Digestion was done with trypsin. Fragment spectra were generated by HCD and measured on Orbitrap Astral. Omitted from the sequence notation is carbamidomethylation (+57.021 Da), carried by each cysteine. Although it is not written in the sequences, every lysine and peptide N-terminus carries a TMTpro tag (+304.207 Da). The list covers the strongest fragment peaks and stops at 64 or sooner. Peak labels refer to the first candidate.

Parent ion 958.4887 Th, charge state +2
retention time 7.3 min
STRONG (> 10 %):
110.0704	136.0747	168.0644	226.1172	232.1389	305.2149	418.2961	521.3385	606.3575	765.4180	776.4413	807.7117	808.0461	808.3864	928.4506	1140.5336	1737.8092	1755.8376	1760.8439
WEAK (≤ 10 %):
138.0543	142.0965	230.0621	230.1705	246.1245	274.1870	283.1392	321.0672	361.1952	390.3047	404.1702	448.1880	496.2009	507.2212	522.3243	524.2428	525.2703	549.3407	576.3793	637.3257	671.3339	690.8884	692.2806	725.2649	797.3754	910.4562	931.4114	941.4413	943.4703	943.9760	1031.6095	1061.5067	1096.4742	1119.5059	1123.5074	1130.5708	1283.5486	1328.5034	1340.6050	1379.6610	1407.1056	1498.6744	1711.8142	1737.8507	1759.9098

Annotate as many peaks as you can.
{"imm(Y)": 136.0747, "y2": 232.1389, "cleaved tag": 305.2149, "a1": 390.3047, "b1": 418.2961, "y4-NH3": 507.2212, "y4": 524.2428, "y5": 637.3257, "b5": 776.4413, "y8": 928.4506, "y10-NH3": 1123.5074, "y10": 1140.5336, "y12": 1340.6050, "y14": 1498.6744}

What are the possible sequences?
IGTAEPDYGALYEGR (prob. 99%)

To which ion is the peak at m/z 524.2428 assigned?
The ion at m/z 524.2428 is y4, corresponding to the last 4 residues (YEGR), charge 1+.

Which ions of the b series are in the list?
b1 and b5.